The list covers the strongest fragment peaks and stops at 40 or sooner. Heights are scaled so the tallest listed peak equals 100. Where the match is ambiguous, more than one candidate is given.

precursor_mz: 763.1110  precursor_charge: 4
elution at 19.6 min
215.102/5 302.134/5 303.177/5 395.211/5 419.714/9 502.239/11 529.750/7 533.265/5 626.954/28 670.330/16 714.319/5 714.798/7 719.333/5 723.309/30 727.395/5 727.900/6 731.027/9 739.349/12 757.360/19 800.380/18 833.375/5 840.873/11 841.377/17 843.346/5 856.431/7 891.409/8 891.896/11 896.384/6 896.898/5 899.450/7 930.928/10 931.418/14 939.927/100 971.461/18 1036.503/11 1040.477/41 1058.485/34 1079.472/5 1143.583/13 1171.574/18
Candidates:
1) [Gln->pyro-Glu]-QRAYPASVDSIPTSANQEDHVSMAAHGAR, 0.90
Calculated mass: 3048.4108 Da
Precursor mass error: +1.3 ppm
Share of listed intensity explained: 79%
Bonds covered: 13 of 28
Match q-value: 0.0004
Protein match: Histidine ammonia-lyase (hutH, B8H2S1)
Position in protein: 401-429
Taxon: Caulobacter vibrioides
Neutral mass: 3048.415 Da
Annotation:
303.177	y3
800.380	y8
899.450	y9
1036.503	y10
840.873	y16(2+)
891.409	y17(2+)
939.927	y18(2+)
626.954	y18(3+)
502.239	b4
670.330	b6
757.360	b7
856.431	b8
971.461	b9
1058.485	b10
529.750	b10(2+)
1171.574	b11
930.928	y18-18(2+)
931.418	y18-17(2+)
739.349	b7-18
419.714	b8-18(2+)
1040.477	b10-18
1143.583	a11
215.102	internal VD
302.134	internal SVD
841.377	y16(2+) iso1

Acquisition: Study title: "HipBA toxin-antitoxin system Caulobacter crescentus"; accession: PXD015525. The origin of the sample is Caulobacter vibrioides NA1000. Experimental condition: strain: NA1000; material: cells; genotype: wild type; time: exponential phase; medium: PYE; extract: SCX fraction, IMAC phosphopeptide enrichment. Proteins were subjected to digestion with trypsin. Instrument: Q Exactive (fragmentation by HCD).